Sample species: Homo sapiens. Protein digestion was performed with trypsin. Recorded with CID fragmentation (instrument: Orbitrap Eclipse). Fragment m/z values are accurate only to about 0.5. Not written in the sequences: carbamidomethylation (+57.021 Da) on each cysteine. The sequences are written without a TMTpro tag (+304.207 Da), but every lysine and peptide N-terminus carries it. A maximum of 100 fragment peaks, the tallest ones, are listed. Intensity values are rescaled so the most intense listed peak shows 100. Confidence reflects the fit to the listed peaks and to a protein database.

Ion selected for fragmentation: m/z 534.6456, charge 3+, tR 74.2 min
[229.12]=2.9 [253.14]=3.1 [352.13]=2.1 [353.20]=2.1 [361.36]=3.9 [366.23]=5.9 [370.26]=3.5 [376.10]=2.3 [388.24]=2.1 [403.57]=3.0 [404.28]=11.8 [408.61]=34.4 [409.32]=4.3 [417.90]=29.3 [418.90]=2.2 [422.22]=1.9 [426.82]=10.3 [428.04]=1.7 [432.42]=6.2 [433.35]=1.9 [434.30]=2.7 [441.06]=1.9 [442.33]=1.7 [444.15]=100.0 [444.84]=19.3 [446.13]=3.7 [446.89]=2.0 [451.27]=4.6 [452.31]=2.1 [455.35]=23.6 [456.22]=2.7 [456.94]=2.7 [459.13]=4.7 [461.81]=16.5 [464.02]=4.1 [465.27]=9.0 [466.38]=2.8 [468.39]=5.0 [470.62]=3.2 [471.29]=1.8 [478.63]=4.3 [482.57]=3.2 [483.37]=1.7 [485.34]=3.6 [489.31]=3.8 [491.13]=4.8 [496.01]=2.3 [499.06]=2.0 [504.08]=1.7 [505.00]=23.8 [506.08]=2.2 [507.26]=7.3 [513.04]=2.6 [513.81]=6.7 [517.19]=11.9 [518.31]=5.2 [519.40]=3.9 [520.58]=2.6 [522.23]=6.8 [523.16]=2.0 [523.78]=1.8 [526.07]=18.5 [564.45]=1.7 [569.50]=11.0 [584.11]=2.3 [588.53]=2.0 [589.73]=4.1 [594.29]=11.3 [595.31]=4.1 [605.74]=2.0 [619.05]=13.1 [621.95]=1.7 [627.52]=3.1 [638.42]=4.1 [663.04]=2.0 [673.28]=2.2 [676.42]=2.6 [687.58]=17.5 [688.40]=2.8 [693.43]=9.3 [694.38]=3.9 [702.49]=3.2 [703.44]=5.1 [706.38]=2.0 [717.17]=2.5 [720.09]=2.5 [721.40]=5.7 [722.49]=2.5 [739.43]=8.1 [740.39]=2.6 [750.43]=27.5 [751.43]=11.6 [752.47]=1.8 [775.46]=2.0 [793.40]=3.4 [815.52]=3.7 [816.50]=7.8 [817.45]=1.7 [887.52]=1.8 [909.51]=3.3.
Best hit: YVATLGVEVHPL
Reliability: 90%
Close rivals: none
Mods: only the fixed ones
Elemental formula: C69[13C]7H121N15[15N]2O20
Calculated monoisotopic mass: 1600.9149 Da
Precursor mass error: +0.0 ppm
Matched intensity: 32%
Backbone bonds with an ion: 8 of 11
Taxon: Homo sapiens
Termini: one end was not made by the enzyme
Assigned peaks: 229.12 y2; 366.23 y3; 426.82 b5^2+; 455.35 b6^2+; 465.27 y4; 466.38 y4 iso1; 505.00 b7^2+; 569.50 b8^2+; 594.29 y5; 595.31 y5 iso1; 619.05 b9^2+; 638.42 b3; 687.58 b10^2+; 693.43 y6; 694.38 y6 iso1; 721.40 b4-H2O; 722.49 b4-H2O iso1; 739.43 b4; 740.39 b4 iso1; 750.43 y7; 751.43 y7 iso1; 909.51 b6